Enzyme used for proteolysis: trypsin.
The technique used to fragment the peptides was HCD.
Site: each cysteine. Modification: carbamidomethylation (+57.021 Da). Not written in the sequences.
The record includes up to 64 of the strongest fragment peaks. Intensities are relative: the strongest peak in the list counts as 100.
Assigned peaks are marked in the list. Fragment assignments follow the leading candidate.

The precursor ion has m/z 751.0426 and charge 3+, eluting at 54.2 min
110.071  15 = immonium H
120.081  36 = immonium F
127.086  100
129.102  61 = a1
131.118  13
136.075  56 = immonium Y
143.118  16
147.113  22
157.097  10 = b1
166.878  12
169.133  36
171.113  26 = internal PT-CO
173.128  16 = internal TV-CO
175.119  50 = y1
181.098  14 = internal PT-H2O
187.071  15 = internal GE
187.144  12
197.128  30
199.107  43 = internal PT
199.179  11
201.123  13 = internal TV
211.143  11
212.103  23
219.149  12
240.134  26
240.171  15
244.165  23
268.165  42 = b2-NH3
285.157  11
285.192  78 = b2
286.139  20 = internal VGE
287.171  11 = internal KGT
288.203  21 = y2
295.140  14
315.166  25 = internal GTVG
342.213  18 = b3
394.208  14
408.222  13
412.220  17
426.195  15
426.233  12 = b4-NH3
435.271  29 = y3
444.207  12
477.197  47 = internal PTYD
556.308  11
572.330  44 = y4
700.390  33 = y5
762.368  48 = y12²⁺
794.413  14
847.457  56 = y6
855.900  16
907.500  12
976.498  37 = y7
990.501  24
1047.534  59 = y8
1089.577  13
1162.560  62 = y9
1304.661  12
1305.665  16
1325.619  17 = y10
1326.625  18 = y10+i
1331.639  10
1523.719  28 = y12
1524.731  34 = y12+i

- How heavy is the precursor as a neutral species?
  From (m/z − 1.00728) × 3 we get 2250.106 Da.

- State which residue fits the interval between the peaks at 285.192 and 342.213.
  The spacing comes out at 57.021. That corresponds to glycine (G), residue mass 57.021.

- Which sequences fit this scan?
  (carb)-LKGTVGEPTYDAEFQHFLR 0.99

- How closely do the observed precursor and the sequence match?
  The error is -0.4 ppm, given a calculated m/z of 751.0429.

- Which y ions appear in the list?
  y1, y2, y3, y4, y5, y6, y7, y8, y9, y10 and y12.

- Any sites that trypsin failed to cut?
  It contains 1, located after K2.